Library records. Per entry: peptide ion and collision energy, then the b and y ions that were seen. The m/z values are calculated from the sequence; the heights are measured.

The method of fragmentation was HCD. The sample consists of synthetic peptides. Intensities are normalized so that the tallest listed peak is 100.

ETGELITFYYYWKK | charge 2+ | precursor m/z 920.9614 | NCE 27
147.113 7 y1
231.098 6 b2
275.208 13 y2
288.119 10 b3
417.162 25 b4
461.287 16 y3
530.246 31 b5
599.800 2 y8^2+
624.350 17 y4
643.330 16 b6
656.342 4 y9^2+
712.884 8 y10^2+
744.377 6 b7
777.406 3 y11^2+
787.414 18 y5
805.916 21 y12^2+
856.440 9 y13^2+
891.446 3 b8
950.477 29 y6
1054.509 2 b9
1097.546 31 y7
1198.593 100 y8
1217.573 2 b10
1311.677 45 y9
1380.636 1 b11
1424.761 18 y10
1553.804 1 y11
1610.825 4 y12

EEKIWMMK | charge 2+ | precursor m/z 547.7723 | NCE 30
147.113 100 y1
259.092 7 b2
278.153 47 y2
409.194 30 y3
418.730 28 y6^2+
483.251 21 y7^2+
500.271 9 b4
595.273 72 y4
708.357 47 y5
817.391 12 b6
948.432 12 b7

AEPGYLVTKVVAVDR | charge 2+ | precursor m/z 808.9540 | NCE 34
175.119 41 y1
201.087 14 b2
290.146 25 y2
355.161 5 b4
389.214 6 y3
393.745 2 y7^2+
444.269 3 y8^2+
460.251 16 y4
493.803 3 y9^2+
518.225 6 b5
550.345 10 y10^2+
559.320 26 y5
631.877 10 y11^2+
658.388 41 y6
660.388 11 y12^2+
708.914 98 y13^2+
730.377 2 b7
786.483 33 y7
887.531 100 y8
986.599 70 y9
1099.683 38 y10
1262.747 7 y11
1319.768 12 y12
1416.821 19 y13

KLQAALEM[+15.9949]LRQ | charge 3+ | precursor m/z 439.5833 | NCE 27
147.076 12 y1
208.634 1 y3^2+
221.145 1 b4^2+
242.186 3 b2
256.663 7 b5^2+
282.152 7 y4^2+
303.178 29 y2
346.673 6 y5^2+
370.245 11 b3
377.727 2 b7^2+
403.215 10 y6^2+
416.262 52 y3
441.282 37 b4
451.244 2 b8^2+
512.319 100 b5
563.297 66 y4
585.837 7 b10^2+
625.403 50 b6
692.340 48 y5
754.446 15 b7
805.424 11 y6
901.481 3 b8

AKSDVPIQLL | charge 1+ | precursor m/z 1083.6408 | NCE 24
373.245 3 y3
501.267 17 b5
583.381 100 y5
598.320 2 b6
682.450 9 y6
711.404 19 b7
839.462 26 b8
884.509 5 y8
952.546 60 b9

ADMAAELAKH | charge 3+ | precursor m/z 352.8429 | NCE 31
156.077 100 y1
187.071 24 b2
234.650 2 y4^2+
284.172 25 y2
299.171 5 y5^2+
318.112 17 b3
334.690 18 y6^2+
355.209 24 y3
370.208 18 y7^2+
389.149 4 b4
435.729 4 y8^2+
468.293 23 y4
493.242 1 y9^2+
597.336 18 y5
668.373 24 y6
739.410 23 y7

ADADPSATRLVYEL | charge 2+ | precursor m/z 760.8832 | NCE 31
132.102 8 y1
187.071 61 b2
258.108 27 b3
261.145 10 y2
373.135 41 b4
424.208 13 y3
443.207 4 b9^2+
470.188 3 b5
499.749 6 b10^2+
549.283 5 b11^2+
557.220 2 b6
574.819 40 y10^2+
628.257 4 b7
630.815 3 b12^2+
792.461 6 y6
885.406 4 b9
893.509 14 y7
964.546 12 y8
998.490 9 b10
1051.578 20 y9
1097.559 33 b11
1148.631 100 y10
1260.622 16 b12
1263.658 9 y11
1334.695 3 y12
1389.664 3 b13

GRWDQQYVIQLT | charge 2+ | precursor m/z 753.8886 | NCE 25
120.066 9 y1
214.130 6 b2
233.150 26 y2
361.208 25 y3
386.180 2 b6^2+
467.712 19 b7^2+
474.292 10 y4
515.236 5 b4
517.246 48 b8^2+
573.361 2 y5
573.788 45 b9^2+
637.817 59 b10^2+
643.295 5 b5
694.359 49 b11^2+
771.353 14 b6
934.417 31 b7
1033.485 100 b8
1146.569 89 b9
1274.628 60 b10

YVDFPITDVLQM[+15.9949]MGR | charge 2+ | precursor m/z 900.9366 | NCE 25
175.119 1 y1
232.140 5 y2
263.139 20 b2
378.166 60 b3
510.216 11 y4
525.234 21 b4
622.287 5 b5
638.275 14 y5
638.823 51 y11^2+
712.357 27 y12^2+
735.371 7 b6
751.359 13 y6
769.871 5 y13^2+
836.419 4 b7
850.427 8 y7
951.446 3 b8
965.454 17 y8
1050.514 5 b9
1066.502 27 y9
1163.598 1 b10
1179.586 8 y10
1276.639 100 y11
1291.657 1 b11
1423.707 5 y12
1538.734 8 y13

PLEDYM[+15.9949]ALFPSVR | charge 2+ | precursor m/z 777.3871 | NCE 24
175.119 8 y1
211.144 28 b2
274.187 2 y2
340.187 22 b3
361.219 4 y3
455.214 28 b4
458.272 100 y4
605.341 60 y5
618.277 13 b5
672.319 3 y11^2+
718.425 21 y6
728.861 5 y12^2+
765.312 11 b6
789.462 30 y7
836.349 13 b7
936.497 21 y8
949.434 23 b8
1096.502 26 b9
1099.560 17 y9
1214.587 20 y10
1343.630 31 y11
1379.655 1 b12
1456.714 5 y12

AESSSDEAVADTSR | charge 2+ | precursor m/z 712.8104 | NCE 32
175.119 9 y1
201.087 75 b2
262.151 8 y2
288.119 18 b3
363.199 53 y3
375.151 2 b4
478.226 28 y4
549.263 100 y5
577.210 9 b6
648.331 70 y6
706.253 3 b7
719.368 77 y7
777.290 6 b8
848.411 53 y8
876.358 3 b9
963.438 56 y9
1050.470 66 y10
1137.502 43 y11
1224.534 64 y12

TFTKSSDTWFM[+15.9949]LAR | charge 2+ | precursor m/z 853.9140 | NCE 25
565.298 14 b5
679.332 29 y11^2+
729.856 100 y12^2+
767.357 29 b7
940.471 29 y7
1055.498 14 y8
1142.530 29 y9
1229.562 71 y10

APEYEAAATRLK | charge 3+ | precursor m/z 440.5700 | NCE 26
147.113 28 y1
169.097 28 b2
294.695 17 y5^2+
298.140 11 b3
330.214 17 y6^2+
365.732 17 y7^2+
430.253 17 y8^2+
511.785 61 y9^2+
517.346 33 y4
576.306 100 y10^2+
588.383 50 y5
590.246 28 b5
624.833 89 y11^2+
659.420 22 y6
661.283 17 b6
730.457 17 y7
859.500 11 y8

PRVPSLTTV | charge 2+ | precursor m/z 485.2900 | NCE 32
118.086 26 y1
219.134 89 y2
254.161 17 b2
269.161 8 b5^2+
320.182 4 y3
325.703 6 b6^2+
353.230 22 b3
376.227 13 b7^2+
426.751 5 b8^2+
450.282 2 b4
520.298 4 y5
537.314 56 b5
617.350 1 y6
650.398 100 b6
716.419 2 y7
751.446 65 b7
852.494 18 b8